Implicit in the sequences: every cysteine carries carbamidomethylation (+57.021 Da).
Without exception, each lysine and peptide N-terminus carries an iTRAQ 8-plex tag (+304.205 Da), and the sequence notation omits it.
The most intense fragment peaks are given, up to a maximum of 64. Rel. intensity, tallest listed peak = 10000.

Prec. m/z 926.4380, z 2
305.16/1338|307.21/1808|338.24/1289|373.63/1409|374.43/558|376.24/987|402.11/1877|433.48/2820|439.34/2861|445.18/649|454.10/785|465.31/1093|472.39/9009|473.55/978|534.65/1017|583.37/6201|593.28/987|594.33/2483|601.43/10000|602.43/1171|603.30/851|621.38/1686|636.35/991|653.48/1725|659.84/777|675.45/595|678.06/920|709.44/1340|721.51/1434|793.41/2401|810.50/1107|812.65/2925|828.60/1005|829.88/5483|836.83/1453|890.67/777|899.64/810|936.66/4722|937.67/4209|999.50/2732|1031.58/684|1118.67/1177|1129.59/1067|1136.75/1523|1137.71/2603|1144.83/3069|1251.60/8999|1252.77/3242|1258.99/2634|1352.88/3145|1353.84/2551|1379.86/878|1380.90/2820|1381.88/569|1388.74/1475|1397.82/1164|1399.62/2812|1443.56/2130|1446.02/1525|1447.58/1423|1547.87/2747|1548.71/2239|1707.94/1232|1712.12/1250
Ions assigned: 472.39 y_4, 601.43 y_5, 829.88 y_7, 1031.58 y_9, 1144.83 y_10, 1258.99 y_11, 465.31 b_1, 594.33 b_2, 936.66 b_5, 1136.75 b_7, 1251.60 b_8, 1380.90 b_9, 812.65 y_7-NH3, 899.64 y_8-NH3, 1118.67 b_7-H2O, 473.55 y_4 iso1, 602.43 y_5 iso1, 1252.77 b_8 iso1, 1381.88 b_9 iso1
Candidate peptides:
#1 CENLDSLDEPEAR: secure, 99%
Modifications: only the fixed ones
Error: -0.5 ppm
Cleavages seen: 9 of 12
Protein: AP-1 complex subunit beta-1 (Ap1b1, P52303)
Location: 433-445
Neutral mass: 1850.861 Da
Order taken from the database: P10-R13

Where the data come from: Origin (species): Rattus rattus. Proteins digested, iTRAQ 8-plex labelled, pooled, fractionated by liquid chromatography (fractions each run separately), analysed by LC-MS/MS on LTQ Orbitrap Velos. Experimental condition: material: INS-1E insulinoma cells; strain: INS-1E. The digestion used trypsin. The measurements used LTQ Orbitrap Velos as the mass spectrometer and CID for fragmentation. Expect fragment mass errors of up to 0.5 m/z.